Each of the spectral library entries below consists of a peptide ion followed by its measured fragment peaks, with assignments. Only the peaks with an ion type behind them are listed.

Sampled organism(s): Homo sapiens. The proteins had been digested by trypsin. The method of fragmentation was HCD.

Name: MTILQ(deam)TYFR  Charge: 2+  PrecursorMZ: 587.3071
120.082 8 imm F
136.077 5 imm Y
158.094 4 y1-NH3+
175.121 18 y1+
187.146 18 int(TI-CO)
197.130 4 int(TI-H2O)
199.182 15 int(IL-CO)
205.103 33 a2+
215.087 49 b2-H2O+
215.141 10 int(TI)
227.178 8 int(IL)
233.098 33 b2+
237.125 3 int(TY-CO)
243.136 6 int(LQ(deam))
265.121 2 int(TY)
283.148 4 int(YF-CO)
305.164 12 y2-NH3+
311.143 2 int(YF)
322.191 7 y2+
326.173 2 int(LQ(deam)T-H2O)
328.172 36 b3-H2O+
328.225 2 int(TIL)
344.184 3 int(LQ(deam)T)
346.183 10 b3+
356.221 1 int(ILQ(deam))
468.229 5 y3-NH3+
485.255 10 y3+
568.291 2 y4-H2O+
569.280 4 y4-NH3+
697.338 11 y5-H2O+
715.349 75 y5+
810.421 5 y6-H2O+
811.414 4 y6-NH3+
828.434 100 y6+
923.510 2 y7-H2O+
941.520 56 y7+
1024.555 2 y8-H2O+
1042.569 27 y8+
Probability correct: 99%

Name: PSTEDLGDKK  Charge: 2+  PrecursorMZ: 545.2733
129.102 59 y1-H2O+
130.086 15 y1-NH3+
147.112 24 y1+
157.097 45 a2+
167.081 15 b2-H2O+
185.092 37 b2+
231.097 6 int(TE)
244.128 6 int(DK)
257.196 11 y2-H2O+
268.128 17 b3-H2O+
275.207 59 y2+
286.138 10 b3+
328.113 4 int(TED-H2O)
346.123 10 int(TED)
390.233 8 y3+
397.169 7 b4-H2O+
401.165 5 int(DLGD)
414.233 5 int(LGDK)
415.179 10 b4+
433.155 9 int(STED)
444.226 7 y8-H2O++
447.255 22 y4+
496.746 5 y9++
512.197 9 b5-H2O+
530.208 25 b5+
536.268 7 precursor-H2O++
542.327 4 y5-H2O+
560.338 41 y5+
657.356 5 y6-H2O+
675.365 27 y6+
786.397 5 y7-H2O+
804.407 22 y7+
815.339 16 b8+
887.444 8 y8-H2O+
905.454 59 y8+
974.475 14 y9-H2O+
992.486 100 y9+
Probability correct: 99%